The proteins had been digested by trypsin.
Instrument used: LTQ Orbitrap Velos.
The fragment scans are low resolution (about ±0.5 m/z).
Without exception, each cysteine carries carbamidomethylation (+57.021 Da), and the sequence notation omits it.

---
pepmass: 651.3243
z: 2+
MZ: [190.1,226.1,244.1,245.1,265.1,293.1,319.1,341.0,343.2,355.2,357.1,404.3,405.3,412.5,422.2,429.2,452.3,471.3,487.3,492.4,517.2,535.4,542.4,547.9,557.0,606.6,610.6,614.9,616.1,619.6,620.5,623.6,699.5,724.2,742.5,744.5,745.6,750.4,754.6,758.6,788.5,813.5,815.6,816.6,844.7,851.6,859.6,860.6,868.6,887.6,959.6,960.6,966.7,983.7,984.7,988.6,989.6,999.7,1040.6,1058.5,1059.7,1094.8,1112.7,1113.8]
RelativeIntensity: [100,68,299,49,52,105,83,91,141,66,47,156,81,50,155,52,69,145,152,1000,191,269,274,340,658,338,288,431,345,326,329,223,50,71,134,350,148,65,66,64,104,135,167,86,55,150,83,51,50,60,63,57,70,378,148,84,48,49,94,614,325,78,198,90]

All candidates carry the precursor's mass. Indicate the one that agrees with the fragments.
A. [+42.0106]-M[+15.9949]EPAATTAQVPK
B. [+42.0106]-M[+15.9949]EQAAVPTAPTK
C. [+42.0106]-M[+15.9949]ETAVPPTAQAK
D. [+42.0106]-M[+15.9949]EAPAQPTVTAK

Selected: A, [+42.0106]-M[+15.9949]EPAATTAQVPK.

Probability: 99%
Assigned peaks:
  471.3 y4
  542.4 y5
  744.5 y7
  815.6 y8
  983.7 y10
  492.4 y10++
  1112.7 y11
  557.0 y11++
  190.1 b1
  319.1 b2
  487.3 b4
  959.6 b9
  1058.5 b10
  868.6 y9-H2O
  966.7 y10-NH3
  1094.8 y11-H2O
  742.5 b7-H2O
  813.5 b8-H2O
  1040.6 b10-H2O
  745.6 y7 13C
  816.6 y8 13C
  984.7 y10 13C
  1059.7 b10 13C
  1113.8 y11 13C